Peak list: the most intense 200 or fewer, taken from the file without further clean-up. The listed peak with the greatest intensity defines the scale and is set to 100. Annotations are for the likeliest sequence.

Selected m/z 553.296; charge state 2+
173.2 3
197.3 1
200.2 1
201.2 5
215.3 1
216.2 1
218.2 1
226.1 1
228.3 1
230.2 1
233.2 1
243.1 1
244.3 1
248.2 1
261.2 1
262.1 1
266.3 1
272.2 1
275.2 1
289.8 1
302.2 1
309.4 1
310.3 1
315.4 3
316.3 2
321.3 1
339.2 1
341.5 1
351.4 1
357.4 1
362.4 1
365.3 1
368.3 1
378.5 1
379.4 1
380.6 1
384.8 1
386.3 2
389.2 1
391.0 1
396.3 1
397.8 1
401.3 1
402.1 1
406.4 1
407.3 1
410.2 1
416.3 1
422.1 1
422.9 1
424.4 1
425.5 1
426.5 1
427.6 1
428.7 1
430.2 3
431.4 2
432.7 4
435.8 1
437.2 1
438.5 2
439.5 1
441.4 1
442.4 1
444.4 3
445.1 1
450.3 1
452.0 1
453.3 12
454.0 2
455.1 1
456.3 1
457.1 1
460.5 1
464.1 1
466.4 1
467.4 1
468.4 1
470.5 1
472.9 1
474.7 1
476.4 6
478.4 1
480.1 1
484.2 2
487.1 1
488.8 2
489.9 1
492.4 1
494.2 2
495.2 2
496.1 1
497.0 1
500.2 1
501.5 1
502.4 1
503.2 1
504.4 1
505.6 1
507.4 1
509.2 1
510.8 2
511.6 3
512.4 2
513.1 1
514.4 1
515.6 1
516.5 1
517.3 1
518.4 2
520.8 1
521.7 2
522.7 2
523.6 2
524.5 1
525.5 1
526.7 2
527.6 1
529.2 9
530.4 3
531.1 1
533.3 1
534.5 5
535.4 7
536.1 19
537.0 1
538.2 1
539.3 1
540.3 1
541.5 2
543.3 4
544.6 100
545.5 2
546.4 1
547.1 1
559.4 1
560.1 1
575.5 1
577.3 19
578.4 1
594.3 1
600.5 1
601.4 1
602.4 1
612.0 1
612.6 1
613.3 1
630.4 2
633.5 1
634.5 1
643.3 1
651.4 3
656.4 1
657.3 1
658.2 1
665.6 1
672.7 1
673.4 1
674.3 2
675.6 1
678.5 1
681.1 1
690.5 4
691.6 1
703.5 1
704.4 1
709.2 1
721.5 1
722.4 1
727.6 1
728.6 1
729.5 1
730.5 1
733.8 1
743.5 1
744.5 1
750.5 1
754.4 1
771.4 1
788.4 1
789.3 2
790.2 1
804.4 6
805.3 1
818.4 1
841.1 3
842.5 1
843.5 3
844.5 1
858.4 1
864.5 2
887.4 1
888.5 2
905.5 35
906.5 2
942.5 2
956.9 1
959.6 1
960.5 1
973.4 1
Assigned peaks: y4 (476.4), y5 +T (577.3), y6 +L (690.5), y7 +N (804.4), y8 +T (905.5), y8^2+ (453.3), b2 +TV (201.2), b5 +TNL (529.2), a2 (173.2), p-H2O^2+ (544.6), b5 isotope (530.4), y5 isotope (578.4), y6 isotope (691.6), y7 isotope (805.3), y8 isotope (906.5)
Sequence: TVTNLTNNTK - confident
Explained intensity: 49% | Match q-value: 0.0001 | Order not fixed by the main ion series: T1-V2, N7-K10

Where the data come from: Organisms in this study: Bathymodiolus thermophilus and Bathymodiolus azoricus. Conditions of this sample: material: gill tissue. Cleaved with trypsin. Low-resolution MS/MS; allow 0.5 m/z on fragment masses.